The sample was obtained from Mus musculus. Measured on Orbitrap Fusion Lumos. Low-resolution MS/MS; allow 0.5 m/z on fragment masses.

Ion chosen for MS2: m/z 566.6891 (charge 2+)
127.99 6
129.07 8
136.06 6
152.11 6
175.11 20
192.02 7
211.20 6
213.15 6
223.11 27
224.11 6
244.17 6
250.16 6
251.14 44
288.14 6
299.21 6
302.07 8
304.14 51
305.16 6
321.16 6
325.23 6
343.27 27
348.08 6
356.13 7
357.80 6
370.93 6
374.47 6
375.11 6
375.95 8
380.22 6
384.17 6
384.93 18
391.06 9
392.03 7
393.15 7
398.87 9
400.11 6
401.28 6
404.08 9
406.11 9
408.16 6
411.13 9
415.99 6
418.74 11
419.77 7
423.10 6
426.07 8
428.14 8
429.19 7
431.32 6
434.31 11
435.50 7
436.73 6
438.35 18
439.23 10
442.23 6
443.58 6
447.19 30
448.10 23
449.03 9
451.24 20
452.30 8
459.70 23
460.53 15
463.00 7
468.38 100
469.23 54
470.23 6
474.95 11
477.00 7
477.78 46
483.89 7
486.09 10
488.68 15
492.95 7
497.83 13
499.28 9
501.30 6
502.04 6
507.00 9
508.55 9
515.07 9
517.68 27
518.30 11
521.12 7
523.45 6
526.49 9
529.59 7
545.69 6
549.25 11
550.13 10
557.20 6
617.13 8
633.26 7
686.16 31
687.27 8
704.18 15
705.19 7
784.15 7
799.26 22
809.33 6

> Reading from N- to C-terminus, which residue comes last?
Arginine [R].

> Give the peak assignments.
175.11 (y1) | 223.11 (a2) | 251.14 (b2) | 304.14 (y2) | 517.68 (p-H3PO4^2) | 784.15 (y6-H3PO4)

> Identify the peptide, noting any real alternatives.
HIS(+79.97)ES(+79.97)DER (99%)